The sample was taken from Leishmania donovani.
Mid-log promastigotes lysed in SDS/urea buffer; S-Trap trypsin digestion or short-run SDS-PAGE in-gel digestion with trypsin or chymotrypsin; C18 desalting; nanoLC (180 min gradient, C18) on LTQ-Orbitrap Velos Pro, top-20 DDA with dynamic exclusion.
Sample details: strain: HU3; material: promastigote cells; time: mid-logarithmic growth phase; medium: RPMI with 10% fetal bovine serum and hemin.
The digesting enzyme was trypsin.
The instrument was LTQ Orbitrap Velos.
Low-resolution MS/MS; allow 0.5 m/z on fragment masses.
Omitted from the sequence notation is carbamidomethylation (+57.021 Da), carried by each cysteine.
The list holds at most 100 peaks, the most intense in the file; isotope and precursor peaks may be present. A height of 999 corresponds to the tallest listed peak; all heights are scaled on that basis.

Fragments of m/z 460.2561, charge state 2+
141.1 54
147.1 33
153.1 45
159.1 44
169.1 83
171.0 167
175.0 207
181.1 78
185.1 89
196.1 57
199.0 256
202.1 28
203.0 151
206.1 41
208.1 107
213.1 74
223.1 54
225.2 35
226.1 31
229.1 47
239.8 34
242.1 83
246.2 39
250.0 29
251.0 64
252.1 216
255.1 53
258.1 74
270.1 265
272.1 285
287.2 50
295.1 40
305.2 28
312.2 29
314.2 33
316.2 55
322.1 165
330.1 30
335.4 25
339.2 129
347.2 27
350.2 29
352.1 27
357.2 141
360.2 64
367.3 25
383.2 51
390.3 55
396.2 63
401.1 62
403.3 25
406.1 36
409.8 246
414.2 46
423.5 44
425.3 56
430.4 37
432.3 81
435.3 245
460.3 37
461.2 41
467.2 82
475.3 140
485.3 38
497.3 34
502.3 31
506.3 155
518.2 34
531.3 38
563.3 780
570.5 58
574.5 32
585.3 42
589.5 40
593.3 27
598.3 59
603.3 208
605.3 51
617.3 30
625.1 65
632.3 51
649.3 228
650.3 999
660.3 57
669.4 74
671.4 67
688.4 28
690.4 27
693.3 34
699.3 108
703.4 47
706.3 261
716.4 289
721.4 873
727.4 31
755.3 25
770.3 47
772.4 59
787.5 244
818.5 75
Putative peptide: TPASGAIFR (0.99)
Formula: C41H66N12O12
Monoisotopic mass: 918.4923 Da
Precursor mass error: +5.8 ppm
Residues whose order the peaks leave open: none
Identified fragments:
- a2, 171.0
- y1, 175.0
- b2-H2O, 181.1
- b2, 199.0
- a3, 242.1
- b3-H2O, 252.1
- b3, 270.1
- y2-NH3, 305.2
- y2, 322.1
- b4-H2O, 339.2
- b4, 357.2
- b5-H2O, 396.2
- y8++, 409.8
- b5, 414.2
- y3, 435.3
- b6-H2O, 467.2
- b6, 485.3
- y4, 506.3
- y5, 563.3
- b7, 598.3
- y6-H2O, 632.3
- y6, 650.3
- y7-H2O, 703.4
- y7, 721.4
- b8-H2O, 727.4
- y8, 818.5